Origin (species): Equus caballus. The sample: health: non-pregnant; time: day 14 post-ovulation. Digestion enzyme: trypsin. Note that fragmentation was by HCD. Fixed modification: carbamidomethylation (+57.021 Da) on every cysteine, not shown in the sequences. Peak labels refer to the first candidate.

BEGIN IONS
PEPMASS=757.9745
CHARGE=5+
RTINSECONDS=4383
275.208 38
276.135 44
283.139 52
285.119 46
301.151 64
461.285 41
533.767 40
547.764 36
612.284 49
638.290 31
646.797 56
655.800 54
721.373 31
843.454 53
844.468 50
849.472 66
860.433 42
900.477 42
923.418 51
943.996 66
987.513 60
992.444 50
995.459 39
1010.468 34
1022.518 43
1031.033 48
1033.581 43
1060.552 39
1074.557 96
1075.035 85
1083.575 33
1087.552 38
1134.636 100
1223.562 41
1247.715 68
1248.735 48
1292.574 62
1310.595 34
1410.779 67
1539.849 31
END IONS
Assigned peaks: 275.208: y2, 276.135: FQ internal, 283.139: b3-H2O, 301.151: b3, 461.285: y3, 547.764: b10^2, 612.284: b11^2, 646.797: b12-H2O^2, 655.800: b12^2, 721.373: y5, 843.454: y13^2, 849.472: y6, 900.477: y14^2, 943.996: y15^2, 987.513: y16^2, 995.459: b9, 1031.033: y17^2, 1033.581: y8, 1074.557: y18^2, 1134.636: y9, 1223.562: b11, 1247.715: y10, 1292.574: b12-H2O, 1310.595: b12, 1410.779: y11
Match: NSVNELSHNVESISQSSSSNFQYITALKEMWKK - 0.99
Mods: none
Formula: C164H257N45O56S
Precursor error: -0.1 ppm
Matched intensity: 67%
Backbone bonds with an ion: 19 of 32
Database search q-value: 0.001
Protein: Fibrinogen beta chain (FGB, F6PH38)
Location: 129-161
Species: Equus caballus
Precursor neutral mass: 3784.836 Da
Order not shown by the fragments: N1-V3, N4-N9, I13-Q15, F21-Q22, A26-L27, E29-M30